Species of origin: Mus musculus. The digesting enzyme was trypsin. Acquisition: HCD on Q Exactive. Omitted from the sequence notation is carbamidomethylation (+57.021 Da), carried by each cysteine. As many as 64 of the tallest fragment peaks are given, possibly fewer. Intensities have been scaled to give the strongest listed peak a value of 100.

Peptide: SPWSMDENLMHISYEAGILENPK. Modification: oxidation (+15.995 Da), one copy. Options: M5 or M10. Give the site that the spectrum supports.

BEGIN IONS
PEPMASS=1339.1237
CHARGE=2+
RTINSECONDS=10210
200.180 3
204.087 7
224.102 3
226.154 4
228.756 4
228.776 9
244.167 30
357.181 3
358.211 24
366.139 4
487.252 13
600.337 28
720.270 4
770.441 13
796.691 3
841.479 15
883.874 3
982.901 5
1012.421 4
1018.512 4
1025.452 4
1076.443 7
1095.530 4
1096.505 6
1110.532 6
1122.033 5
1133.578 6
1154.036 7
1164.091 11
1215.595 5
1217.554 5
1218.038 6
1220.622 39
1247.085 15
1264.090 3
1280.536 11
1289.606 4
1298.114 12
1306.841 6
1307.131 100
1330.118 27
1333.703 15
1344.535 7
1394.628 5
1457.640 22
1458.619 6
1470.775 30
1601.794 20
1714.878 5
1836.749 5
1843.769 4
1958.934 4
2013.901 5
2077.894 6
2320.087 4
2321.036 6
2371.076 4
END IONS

Judged by b9 at 1076.443, y14 at 1601.794 and y15 at 1714.878, the fit is to M5 and not to M10. The modification is located at M5, i.e. SPWSM[Oxidation]DENLMHISYEAGILENPK.

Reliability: 99%
Annotation:
226.154 → y2-H2O
244.167 → y2
357.181 → int(ENL)
358.211 → y3
487.252 → y4
600.337 → y5
720.270 → b6
770.441 → y7
841.479 → y8
982.901 → b17++
1076.443 → b9
1110.532 → y19++
1122.033 → y20-CH4SO++
1133.578 → y10
1154.036 → y20++
1217.554 → b21++
1220.622 → y11
1247.085 → y21++
1280.536 → b11-CH4SO
1330.118 → parent-H2O++
1333.703 → y12
1344.535 → b11
1457.640 → b12
1470.775 → y13
1601.794 → y14
1714.878 → y15
1836.749 → b15
2013.901 → b18-CH4SO
2077.894 → b18